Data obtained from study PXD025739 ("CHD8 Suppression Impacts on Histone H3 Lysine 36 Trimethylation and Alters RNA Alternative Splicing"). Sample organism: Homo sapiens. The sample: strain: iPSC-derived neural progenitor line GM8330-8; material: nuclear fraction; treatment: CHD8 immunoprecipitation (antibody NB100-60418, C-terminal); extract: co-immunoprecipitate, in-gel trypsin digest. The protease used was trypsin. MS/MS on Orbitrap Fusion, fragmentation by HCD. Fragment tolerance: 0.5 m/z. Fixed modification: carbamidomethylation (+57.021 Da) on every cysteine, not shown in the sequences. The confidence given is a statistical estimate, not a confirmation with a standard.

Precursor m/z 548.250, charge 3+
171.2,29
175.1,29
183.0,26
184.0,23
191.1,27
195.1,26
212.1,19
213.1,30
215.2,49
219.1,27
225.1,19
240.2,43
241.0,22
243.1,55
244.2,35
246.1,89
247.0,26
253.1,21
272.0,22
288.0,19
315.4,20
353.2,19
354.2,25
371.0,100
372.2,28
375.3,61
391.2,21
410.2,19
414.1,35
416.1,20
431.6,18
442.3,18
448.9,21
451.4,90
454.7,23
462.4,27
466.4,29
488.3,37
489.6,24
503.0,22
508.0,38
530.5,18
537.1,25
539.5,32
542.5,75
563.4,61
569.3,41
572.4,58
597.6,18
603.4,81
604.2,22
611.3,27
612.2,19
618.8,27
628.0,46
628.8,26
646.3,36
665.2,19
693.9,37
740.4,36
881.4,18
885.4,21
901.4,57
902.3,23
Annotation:
m/z 175.1: y1+
m/z 246.1: y2+
m/z 375.3: y3+
m/z 488.3: y4+
m/z 603.4: y5+
m/z 740.4: y6+
m/z 371.0: y6++
m/z 885.4: b7-H2O+
m/z 542.5: p-H2O+++
m/z 604.2: y5+ 13C
Putative IDs:
1. Q[+0.9840]ELEEICHDLEAR: 0.45